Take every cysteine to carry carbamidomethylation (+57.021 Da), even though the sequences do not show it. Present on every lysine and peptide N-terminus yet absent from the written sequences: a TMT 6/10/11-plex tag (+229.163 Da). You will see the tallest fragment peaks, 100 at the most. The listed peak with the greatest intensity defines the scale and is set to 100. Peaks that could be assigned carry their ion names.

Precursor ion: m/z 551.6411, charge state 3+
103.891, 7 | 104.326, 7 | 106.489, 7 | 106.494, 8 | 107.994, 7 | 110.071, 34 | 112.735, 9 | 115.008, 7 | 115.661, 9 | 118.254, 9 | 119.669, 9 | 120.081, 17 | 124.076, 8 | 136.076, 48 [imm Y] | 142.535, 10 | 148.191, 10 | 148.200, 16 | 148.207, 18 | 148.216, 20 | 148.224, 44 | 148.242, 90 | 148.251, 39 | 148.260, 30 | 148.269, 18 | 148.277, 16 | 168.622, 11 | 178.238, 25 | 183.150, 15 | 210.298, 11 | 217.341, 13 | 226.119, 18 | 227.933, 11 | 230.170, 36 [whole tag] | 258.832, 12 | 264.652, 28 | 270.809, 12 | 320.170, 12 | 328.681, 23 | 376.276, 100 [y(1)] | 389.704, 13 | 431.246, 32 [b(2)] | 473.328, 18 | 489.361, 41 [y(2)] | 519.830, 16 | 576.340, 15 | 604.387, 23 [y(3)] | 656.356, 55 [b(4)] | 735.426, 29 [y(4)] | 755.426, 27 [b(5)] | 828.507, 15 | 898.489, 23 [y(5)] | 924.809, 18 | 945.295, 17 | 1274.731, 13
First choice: SNPQVYMDIK, 0.99
Mods: only the fixed ones
Theoretical neutral mass: 1651.9009 Da
Explained intensity: 35%
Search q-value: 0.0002
From protein: peptidylprolyl isomerase (PPIE, A0ABI8AIF7)
Position in protein: 138-147
Organism: Felis catus
Observed mass: 1651.901 Da
Order not fixed by the main ion series: S1-N2, P3-Q4

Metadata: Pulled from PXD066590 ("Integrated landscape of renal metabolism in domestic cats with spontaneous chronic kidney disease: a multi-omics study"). Source species: Felis catus. Recorded for this sample: material: kidney medulla. The protease used was trypsin. Recorded on Orbitrap Fusion Lumos.